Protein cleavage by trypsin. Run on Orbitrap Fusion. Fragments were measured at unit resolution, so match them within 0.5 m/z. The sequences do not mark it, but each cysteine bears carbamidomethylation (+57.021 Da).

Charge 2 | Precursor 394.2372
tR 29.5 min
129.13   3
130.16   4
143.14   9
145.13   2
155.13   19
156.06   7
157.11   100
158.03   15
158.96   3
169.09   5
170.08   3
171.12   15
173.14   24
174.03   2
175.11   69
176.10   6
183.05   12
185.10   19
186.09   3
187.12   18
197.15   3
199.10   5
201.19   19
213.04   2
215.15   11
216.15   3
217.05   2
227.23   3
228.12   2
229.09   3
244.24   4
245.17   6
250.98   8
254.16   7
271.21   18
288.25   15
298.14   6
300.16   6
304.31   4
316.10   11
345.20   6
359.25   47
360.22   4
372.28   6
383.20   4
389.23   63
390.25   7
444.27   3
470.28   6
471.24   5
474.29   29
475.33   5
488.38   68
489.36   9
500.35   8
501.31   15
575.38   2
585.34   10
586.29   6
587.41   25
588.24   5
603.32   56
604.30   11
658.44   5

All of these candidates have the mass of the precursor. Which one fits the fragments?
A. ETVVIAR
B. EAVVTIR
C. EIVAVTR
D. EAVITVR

B, peptide EAVVTIR. Matching b and y ions: 3 for A, 10 for B, 2 for C and 7 for D.

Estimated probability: 99%
Annotated peaks: 175.11 [y1]; 288.25 [y2]; 389.23 [y3]; 488.38 [y4]; 587.41 [y5]; 658.44 [y6]; 201.19 [b2]; 300.16 [b3]; 500.35 [b5]; 157.11 [y1-H2O]; 271.21 [y2-NH3]; 372.28 [y3-NH3]; 470.28 [y4-H2O]; 183.05 [b2-H2O]; 173.14 [a2]; 390.25 [y3 M+1]; 489.36 [y4 M+1]; 588.24 [y5 M+1]